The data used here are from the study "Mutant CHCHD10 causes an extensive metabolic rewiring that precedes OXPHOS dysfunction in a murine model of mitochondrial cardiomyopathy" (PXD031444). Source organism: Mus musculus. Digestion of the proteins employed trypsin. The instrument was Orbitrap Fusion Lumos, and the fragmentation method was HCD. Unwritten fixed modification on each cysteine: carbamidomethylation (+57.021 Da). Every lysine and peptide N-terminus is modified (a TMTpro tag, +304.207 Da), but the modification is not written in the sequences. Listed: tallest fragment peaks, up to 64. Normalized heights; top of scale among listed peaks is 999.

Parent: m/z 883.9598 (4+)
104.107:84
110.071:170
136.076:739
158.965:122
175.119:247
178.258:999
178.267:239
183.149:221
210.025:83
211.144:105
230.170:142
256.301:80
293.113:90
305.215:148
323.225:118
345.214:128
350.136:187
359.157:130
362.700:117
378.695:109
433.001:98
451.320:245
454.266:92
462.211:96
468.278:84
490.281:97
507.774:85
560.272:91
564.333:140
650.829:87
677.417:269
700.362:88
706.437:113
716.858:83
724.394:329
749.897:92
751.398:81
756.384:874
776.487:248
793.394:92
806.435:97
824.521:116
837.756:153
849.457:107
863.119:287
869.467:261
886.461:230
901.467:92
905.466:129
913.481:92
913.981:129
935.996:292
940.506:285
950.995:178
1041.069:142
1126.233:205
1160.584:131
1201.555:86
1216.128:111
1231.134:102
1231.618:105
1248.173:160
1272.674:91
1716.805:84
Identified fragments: [(175.119, "y1"), (490.281, "y4"), (756.384, "y6"), (378.695, "y6^2"), (869.467, "y7"), (940.506, "y8"), (1160.584, "y10"), (564.333, "b3"), (677.417, "b4"), (776.487, "b5"), (886.461, "b15^2"), (935.996, "b16^2"), (1041.069, "b18^2"), (350.136, "int. YEG"), (560.272, "int. PIYEG"), (110.071, "imm. H"), (136.076, "imm. Y"), (305.215, "tag ion")]
Rank 1: TTGIVLDSGDGVTHNVPIYEGYALP[Oxidation]H[Oxidation]AIMR - outside chance, 20%; TTGIVLDSGDGVTHNVPIYEGYALPH[Oxidation]AIM[Oxidation]R - outside chance, 10%; TTGIVLDSGDGVTHNVPIYEGYALP[Oxidation]HAIM[Oxidation]R - outside chance, 10%
The doubt is over which residue is modified.
Precursor neutral mass: 3531.810 Da